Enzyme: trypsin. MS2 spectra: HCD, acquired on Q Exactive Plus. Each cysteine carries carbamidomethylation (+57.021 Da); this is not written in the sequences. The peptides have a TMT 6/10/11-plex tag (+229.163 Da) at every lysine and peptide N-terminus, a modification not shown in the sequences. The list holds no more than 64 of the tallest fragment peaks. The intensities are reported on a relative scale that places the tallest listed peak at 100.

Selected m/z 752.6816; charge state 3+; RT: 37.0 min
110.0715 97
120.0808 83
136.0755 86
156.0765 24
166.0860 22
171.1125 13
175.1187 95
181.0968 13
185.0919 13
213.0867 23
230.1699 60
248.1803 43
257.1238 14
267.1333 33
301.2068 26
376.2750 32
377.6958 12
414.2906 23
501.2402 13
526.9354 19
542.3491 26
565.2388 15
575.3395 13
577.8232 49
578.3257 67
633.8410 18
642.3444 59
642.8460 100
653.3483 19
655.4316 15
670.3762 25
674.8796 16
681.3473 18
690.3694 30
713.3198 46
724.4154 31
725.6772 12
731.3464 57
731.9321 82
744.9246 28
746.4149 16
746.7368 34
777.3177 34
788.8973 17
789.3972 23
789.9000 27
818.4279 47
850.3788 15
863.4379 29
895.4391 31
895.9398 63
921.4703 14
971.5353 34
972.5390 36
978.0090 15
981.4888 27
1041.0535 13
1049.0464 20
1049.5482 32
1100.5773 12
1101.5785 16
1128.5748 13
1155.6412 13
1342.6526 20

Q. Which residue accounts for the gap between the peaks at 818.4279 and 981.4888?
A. The residue matching the gap of 163.0609 is tyrosine (Y), residue mass 163.0633.

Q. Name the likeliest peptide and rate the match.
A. TMLDQYFVDHPDQM[+15.9949]DR
Confidence: high, 99%

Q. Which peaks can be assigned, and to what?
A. 110.0715 = immonium H | 175.1187 = y1 | 136.0755 = immonium Y | 120.0808 = immonium F | 230.1699 = whole tag | 731.3464 = precursor-CH4SO(3+) | 818.4279 = b5 | 713.3198 = y6-CH4SO | 777.3177 = y6 | 690.3694 = b4 | 981.4888 = b6 | 1342.6526 = b9 | 565.2388 = y4 | 850.3788 = y7-CH4SO | 501.2402 = y4-CH4SO | 575.3395 = b3